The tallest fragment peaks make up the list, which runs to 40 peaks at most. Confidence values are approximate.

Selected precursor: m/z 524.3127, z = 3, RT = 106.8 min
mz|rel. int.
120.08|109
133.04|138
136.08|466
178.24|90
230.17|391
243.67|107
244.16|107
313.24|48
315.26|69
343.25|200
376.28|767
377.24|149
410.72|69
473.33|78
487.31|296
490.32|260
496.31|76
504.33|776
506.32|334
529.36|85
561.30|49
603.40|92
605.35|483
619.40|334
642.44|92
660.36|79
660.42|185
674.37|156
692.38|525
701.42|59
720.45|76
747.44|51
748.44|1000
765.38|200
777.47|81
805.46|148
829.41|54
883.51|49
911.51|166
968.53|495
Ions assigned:
imm Y 136.08
cleaved tag 230.17
y2-17^2+ 244.16
a1 315.26
b1 343.25
y1 376.28
y2-17 487.31
y2 504.33
b2 506.32
y3 603.40
b3 619.40
y4 660.42
a4 720.45
b4 748.44
a5 883.51
b5 911.51
b6 968.53
Top hit: [+229.1629]-LYIEYGVQK[+229.1629]
Confidence: 99%
Formula: C69[13C]8H121N13[15N]2O19
Theoretical neutral mass: 1569.9172 Da
Precursor error: -0.6 ppm
Share of listed intensity explained: 65%
Cleavages seen: 8 of 8
Protein match: Interleukin 1 receptor accessory protein (IL1RAP, A0ABI7YTU3)
Order not fixed by the main ion series: none

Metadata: The sample material stems from Felis catus. Experimental condition: material: kidney medulla. The digesting enzyme was trypsin. For these measurements the instrument was Orbitrap Fusion Lumos.